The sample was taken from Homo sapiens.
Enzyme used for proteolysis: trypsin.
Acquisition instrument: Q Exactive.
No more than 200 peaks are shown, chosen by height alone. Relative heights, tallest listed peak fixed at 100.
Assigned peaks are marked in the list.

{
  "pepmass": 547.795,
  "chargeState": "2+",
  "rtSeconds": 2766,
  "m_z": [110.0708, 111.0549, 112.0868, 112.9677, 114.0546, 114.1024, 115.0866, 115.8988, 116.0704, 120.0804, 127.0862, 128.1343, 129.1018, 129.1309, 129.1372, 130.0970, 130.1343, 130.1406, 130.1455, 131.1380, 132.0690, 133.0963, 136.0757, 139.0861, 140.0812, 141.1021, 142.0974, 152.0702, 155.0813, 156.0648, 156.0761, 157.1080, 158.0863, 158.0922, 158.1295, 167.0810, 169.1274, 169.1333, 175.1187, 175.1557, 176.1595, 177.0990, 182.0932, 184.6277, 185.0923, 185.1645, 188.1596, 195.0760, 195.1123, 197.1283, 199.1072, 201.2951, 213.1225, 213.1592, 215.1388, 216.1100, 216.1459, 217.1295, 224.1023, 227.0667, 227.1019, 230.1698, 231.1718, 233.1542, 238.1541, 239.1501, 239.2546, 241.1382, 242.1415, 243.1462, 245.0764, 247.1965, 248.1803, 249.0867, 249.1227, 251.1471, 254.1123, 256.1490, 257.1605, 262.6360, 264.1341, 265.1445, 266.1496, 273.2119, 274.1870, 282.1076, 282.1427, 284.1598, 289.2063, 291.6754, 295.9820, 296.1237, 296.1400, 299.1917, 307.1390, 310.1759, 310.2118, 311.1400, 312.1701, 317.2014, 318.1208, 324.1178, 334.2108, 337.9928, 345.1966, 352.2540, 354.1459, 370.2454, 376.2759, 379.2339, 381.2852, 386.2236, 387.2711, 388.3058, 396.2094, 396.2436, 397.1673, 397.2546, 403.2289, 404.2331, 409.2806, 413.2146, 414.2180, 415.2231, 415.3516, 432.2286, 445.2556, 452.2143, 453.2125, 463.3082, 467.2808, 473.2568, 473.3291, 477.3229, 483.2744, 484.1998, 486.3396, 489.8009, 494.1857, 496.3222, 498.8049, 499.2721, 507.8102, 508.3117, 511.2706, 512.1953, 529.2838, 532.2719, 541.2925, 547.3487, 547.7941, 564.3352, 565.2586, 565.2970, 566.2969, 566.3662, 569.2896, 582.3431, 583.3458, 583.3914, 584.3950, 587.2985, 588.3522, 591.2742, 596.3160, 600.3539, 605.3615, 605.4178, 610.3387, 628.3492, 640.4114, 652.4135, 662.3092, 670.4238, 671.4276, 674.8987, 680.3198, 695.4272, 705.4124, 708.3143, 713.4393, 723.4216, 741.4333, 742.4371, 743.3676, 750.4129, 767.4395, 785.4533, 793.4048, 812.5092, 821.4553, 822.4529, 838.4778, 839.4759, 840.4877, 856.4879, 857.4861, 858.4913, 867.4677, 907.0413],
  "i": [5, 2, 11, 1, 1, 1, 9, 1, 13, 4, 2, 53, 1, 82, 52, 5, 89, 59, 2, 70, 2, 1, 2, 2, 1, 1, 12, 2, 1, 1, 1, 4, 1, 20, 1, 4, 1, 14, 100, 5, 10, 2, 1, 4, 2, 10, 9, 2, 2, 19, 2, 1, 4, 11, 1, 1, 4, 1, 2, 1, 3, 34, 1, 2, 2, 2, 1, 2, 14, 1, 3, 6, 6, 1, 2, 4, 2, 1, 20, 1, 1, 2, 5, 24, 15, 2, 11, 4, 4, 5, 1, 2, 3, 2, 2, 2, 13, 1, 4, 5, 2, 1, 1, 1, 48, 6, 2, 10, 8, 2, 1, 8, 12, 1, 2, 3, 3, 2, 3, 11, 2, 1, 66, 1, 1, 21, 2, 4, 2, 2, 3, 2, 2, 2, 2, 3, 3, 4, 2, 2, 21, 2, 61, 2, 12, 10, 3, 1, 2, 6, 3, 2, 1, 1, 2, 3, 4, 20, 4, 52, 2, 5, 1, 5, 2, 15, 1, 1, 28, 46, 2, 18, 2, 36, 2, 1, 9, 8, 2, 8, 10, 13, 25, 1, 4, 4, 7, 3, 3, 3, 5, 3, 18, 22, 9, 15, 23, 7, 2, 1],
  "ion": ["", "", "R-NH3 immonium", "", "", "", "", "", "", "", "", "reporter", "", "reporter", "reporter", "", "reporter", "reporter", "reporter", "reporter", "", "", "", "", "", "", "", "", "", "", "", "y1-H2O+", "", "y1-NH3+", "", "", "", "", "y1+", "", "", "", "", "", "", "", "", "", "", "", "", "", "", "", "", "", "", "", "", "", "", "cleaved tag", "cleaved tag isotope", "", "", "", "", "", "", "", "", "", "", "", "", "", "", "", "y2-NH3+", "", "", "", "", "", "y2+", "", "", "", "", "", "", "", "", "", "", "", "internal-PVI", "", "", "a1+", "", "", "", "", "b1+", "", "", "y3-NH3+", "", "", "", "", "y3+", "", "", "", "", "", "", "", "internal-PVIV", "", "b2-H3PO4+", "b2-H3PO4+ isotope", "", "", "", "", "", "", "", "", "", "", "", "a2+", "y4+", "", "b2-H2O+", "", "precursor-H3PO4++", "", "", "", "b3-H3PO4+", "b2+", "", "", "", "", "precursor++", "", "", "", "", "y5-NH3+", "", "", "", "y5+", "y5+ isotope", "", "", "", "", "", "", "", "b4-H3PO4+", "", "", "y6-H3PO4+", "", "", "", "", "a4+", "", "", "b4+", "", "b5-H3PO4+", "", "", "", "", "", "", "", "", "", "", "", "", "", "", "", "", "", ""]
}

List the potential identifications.
(+229.16)-DS(+79.97)PVIVR [secure, 99%]

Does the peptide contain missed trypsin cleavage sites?
Zero.

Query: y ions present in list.
y1, y2, y3, y4 and y5.

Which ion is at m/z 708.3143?
You are looking at b4+ at m/z 708.3143, which corresponds to the first 4 residues (DSPV), charge 1+.